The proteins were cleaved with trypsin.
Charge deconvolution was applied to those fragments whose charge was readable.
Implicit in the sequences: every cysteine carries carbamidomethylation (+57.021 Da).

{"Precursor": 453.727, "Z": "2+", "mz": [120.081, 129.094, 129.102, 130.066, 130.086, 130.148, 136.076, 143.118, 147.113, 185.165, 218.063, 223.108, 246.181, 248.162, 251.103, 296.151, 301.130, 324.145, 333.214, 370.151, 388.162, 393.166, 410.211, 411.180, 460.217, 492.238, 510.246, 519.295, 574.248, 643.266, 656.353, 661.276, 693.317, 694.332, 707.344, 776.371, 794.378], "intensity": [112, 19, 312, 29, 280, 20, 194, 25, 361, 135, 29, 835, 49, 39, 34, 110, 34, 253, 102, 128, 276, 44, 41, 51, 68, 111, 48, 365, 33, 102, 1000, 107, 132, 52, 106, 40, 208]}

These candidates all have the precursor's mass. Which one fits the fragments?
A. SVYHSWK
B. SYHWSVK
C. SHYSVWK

B, i.e. SYHWSVK.

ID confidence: 99%
Annotation: 129.102 is y1-H2O+ | 130.086 is y1-NH3+ | 136.076 is imm(Y) | 147.113 is y1+ | 223.108 is a2+ | 246.181 is y2+ | 251.103 is b2+ | 296.151 is internal HW-CO | 301.130 is internal YH | 324.145 is internal HW | 333.214 is y3+ | 370.151 is b3-H2O+ | 388.162 is b3+ | 393.166 is internal HWS-H2O | 410.211 is y6++ | 411.180 is internal HWS | 510.246 is internal HWSV | 519.295 is y4+ | 574.248 is b4+ | 643.266 is b5-H2O+ | 656.353 is y5+ | 661.276 is b5+